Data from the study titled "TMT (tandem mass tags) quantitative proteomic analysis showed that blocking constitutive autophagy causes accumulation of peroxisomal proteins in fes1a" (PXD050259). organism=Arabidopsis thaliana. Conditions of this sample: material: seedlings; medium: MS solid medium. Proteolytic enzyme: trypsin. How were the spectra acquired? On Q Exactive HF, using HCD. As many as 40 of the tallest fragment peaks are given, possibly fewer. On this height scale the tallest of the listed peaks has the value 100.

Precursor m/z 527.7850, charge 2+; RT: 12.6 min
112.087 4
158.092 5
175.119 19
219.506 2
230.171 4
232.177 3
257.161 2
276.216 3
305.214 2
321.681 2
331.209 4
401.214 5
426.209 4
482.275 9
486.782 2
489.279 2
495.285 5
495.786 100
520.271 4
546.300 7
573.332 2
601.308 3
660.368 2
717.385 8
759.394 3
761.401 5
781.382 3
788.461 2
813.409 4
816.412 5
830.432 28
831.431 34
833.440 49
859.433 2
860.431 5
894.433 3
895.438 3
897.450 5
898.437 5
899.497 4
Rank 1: [TMTpro]-GM[Oxidation]GASGVR (90%)
Modified residues: a TMTpro tag on the N-terminus and oxidation on M2
Formula: C36[13C]7H76N12[15N]2O14S
Mass error: -0.7 ppm
Cleavages seen: 5 of 7
Stretches of unproven order: G1-M2, A4-S5
Peak labels: 112.087 -> R-17 immonium, 158.092 -> y1-17, 175.119 -> y1, 257.161 -> y2-17, 305.214 -> cleaved tag, 331.209 -> y3, 401.214 -> y4-17, 489.279 -> y5, 495.786 -> prec-64(2+), 546.300 -> y6, 573.332 -> b4-64, 660.368 -> b5-64, 717.385 -> b6-64, 781.382 -> b6